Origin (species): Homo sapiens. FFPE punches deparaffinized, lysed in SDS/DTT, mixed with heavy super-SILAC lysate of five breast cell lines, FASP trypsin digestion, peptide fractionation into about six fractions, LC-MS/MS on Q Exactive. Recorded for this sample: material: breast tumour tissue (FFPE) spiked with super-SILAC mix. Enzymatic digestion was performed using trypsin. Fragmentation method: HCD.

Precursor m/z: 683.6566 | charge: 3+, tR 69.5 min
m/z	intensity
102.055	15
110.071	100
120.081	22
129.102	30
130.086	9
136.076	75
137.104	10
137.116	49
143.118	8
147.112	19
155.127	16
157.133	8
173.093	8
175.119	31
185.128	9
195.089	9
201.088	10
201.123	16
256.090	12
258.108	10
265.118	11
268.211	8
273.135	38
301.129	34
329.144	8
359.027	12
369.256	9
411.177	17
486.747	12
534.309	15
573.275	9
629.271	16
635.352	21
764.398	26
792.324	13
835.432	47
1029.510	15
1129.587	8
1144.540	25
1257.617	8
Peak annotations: 175.119 = y1; 534.309 = y4; 635.352 = y5; 764.398 = y6; 835.432 = y7; 486.747 = y8 2+; 1029.510 = y9; 1144.540 = y10; 1257.617 = y11; 301.129 = b2; 629.271 = b5; 792.324 = b6; 411.177 = b3-H2O; 273.135 = a2; 173.093 = EA-CO internal; 195.089 = GH internal; 201.088 = EA internal; 258.108 = QE internal; 329.144 = QEA internal; 102.055 = imm. E; 110.071 = imm. H; 136.076 = imm. Y
Leading candidate: HYQEAYLN[+0.9840]GHAETPVYR 0.99
Theoretical neutral mass: 2047.9388 Da | Precursor error: +4.5 ppm | Matched intensity: 68% | Species: Homo sapiens | Neutral mass: 2047.948 Da